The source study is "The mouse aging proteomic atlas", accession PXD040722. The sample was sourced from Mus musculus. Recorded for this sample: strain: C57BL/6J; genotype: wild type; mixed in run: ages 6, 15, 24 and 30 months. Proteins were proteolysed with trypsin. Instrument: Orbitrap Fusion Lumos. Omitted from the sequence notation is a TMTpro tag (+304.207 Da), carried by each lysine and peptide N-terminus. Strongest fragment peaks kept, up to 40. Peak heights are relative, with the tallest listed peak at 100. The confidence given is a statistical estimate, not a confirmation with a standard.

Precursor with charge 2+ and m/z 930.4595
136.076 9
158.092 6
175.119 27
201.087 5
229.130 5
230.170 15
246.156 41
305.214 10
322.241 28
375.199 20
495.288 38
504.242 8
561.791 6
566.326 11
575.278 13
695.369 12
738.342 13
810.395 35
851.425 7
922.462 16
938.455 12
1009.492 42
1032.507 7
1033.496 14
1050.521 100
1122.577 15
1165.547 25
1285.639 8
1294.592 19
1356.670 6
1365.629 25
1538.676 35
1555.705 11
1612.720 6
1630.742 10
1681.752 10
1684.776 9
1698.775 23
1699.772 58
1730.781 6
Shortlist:
#1 W[Trp->Kynurenin]AEDQALYAEEAR, 0.90
PTMs: oxidation to kynurenine on W1
Molecular formula: C75[13C]7H123N19[15N]2O28
Theoretical neutral mass: 1858.9022 Da
Precursor error: +1.2 ppm
Bonds covered: 12 of 12
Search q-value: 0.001
Protein: Synemin (Synm, Q70IV5)
Position in protein: 53-65
Protein's organism: Mus musculus
Precursor neutral mass: 1858.904 Da
Order not shown by the fragments: none
Labelled peaks: 1050.521 is y9, 1009.492 is b6, 246.156 is y2, 495.288 is b1, 810.395 is b4, 175.119 is y1, 1165.547 is y10, 1365.629 is y12, 375.199 is y3, 1294.592 is y11, 922.462 is y8, 1122.577 is b7, 1033.496 is y9-NH3, 575.278 is y5, 738.342 is y6, 695.369 is b3, 938.455 is b5, 566.326 is b2, 305.214 is tag ion, 136.076 is Y immonium, 504.242 is y4, 1285.639 is b8, 851.425 is y7, 1032.507 is y9-H2O, 1356.670 is b9, 158.092 is y1-NH3, 201.087 is int. AE, 229.130 is y2-NH3